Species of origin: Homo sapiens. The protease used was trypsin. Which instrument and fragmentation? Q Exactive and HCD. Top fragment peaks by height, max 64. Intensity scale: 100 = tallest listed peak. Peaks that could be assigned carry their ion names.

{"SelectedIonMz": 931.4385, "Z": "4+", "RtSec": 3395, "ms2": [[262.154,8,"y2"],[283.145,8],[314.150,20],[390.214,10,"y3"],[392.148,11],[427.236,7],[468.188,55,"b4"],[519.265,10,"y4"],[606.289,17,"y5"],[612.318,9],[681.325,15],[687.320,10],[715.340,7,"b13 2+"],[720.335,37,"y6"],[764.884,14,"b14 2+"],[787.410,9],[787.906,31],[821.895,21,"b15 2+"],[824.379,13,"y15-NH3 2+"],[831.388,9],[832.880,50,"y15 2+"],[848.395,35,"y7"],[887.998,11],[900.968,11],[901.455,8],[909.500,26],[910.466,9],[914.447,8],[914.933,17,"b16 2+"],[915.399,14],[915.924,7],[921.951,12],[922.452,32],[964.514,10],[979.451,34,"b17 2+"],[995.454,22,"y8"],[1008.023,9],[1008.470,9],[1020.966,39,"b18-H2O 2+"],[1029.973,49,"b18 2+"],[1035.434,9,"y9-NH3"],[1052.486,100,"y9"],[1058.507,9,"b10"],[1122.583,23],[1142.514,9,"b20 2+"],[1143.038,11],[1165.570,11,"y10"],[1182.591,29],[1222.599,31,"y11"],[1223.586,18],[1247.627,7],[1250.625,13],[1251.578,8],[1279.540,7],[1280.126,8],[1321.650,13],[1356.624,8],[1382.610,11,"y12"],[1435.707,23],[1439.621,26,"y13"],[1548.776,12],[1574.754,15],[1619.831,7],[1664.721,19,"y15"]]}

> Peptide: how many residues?
Residues: 33.

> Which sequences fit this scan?
HSQDPGTHVVSHFVNWETPQGC[Carbamidomethyl]GLGFQNSEQSR
Match probability: 0.99

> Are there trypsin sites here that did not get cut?
None present.

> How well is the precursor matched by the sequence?
Error in ppm: +14.3 (calculated m/z 931.4252).

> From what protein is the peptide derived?
Nucleolar protein 11 (NOL11, Q9H8H0), residues 347 to 379.